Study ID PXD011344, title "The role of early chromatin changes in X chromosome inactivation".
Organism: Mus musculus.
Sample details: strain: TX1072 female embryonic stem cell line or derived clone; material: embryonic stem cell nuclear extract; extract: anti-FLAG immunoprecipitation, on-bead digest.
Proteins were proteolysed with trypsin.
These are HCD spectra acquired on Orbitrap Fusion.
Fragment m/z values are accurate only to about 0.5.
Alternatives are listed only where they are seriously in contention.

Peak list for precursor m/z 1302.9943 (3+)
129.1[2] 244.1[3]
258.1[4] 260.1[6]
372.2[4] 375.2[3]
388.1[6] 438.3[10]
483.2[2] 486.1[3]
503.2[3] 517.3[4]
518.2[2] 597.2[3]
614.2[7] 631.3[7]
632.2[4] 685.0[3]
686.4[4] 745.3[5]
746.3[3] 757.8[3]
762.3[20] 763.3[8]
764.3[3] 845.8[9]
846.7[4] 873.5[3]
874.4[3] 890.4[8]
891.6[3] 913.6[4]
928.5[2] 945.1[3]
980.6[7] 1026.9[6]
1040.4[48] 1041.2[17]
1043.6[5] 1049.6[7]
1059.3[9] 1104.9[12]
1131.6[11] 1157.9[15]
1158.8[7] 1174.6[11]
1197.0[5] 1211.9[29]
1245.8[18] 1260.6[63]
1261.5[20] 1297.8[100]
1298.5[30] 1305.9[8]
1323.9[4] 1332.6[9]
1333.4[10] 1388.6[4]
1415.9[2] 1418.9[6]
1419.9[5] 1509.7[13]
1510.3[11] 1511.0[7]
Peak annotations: {"244.1": "y2 +PK", "438.3": "y4 +PP", "913.6": "y8", "1418.9": "y13", "1040.4": "y18^2", "1104.9": "y19^2 +E", "1211.9": "y21^2 +TL", "1332.6": "y23^2 +QL", "1509.7": "y26^2 +PQE", "260.1": "b2 +MQ", "388.1": "b3 +Q", "517.3": "b4 +E", "631.3": "b5 +N", "762.3": "b6 +M", "890.4": "b7 +K", "129.1": "y1-18", "614.2": "b5-17", "745.3": "b6-17", "873.5": "b7-17", "845.8": "y15^2 or y22^3", "632.2": "b5 isotope", "746.3": "b6-17 isotope", "763.3": "b6 isotope", "891.6": "b7 isotope", "1419.9": "y13 isotope"}
Interpretation: MQQENMKPQEQLTLEPYERDHAVVVGVYRPPPK
Estimated confidence: almost certain, 99%
Lower-ranked matches: none
Mass error: +1.4 ppm | Intensity explained: 36% | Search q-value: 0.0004 | Source protein: rRNA 2'-O-methyltransferase fibrillarin (Fbl, P35550) | Position in protein: 292-324 | Order not fixed by the main ion series: M1-Q2, P8-E10, Q11-L12, T13-L14, P16-D20, H21-V25, G26-R29, P32-K33